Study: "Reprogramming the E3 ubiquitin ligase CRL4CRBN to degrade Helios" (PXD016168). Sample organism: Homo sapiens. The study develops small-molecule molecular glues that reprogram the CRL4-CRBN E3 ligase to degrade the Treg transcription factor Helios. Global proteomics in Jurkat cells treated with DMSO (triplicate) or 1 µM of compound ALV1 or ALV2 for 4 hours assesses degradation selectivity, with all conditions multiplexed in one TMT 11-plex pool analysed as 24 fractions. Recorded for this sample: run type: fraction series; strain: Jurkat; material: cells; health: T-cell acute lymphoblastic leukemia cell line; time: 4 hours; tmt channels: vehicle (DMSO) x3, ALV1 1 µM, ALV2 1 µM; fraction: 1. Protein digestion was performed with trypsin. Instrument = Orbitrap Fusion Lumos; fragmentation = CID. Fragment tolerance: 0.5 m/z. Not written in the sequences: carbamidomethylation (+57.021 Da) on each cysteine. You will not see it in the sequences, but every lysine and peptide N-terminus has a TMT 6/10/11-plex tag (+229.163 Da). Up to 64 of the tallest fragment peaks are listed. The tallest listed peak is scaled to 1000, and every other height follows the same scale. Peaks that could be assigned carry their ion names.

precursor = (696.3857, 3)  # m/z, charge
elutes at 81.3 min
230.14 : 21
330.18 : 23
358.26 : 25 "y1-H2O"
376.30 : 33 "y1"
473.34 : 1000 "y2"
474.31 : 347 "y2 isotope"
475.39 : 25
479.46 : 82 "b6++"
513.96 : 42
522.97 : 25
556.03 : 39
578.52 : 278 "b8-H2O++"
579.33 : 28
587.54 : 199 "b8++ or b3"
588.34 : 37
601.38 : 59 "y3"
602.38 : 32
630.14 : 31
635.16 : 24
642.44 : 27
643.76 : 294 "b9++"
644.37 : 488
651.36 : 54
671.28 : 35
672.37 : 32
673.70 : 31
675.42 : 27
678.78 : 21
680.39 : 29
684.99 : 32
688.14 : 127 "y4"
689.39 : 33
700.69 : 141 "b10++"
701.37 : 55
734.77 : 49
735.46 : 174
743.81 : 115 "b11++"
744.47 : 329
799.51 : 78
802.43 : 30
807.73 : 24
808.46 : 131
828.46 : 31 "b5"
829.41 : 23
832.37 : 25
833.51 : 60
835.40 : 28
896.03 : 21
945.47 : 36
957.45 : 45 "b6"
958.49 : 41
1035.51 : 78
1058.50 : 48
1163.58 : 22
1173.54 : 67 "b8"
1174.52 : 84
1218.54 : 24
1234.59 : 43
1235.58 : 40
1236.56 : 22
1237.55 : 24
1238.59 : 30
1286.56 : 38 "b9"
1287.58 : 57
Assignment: NENLQESEILSQPK
Confidence: firm, 99%
Alternative assignments: n/a
Theoretical neutral mass: 2086.1312 Da; Precursor mass error: +2.0 ppm; Intensity explained: 52%; Bond coverage: 8 of 13; Protein match: Partner and localizer of BRCA2 (PALB2, Q86YC2); Protein positions: 366-379; Species: Homo sapiens; Neutral mass: 2086.135 Da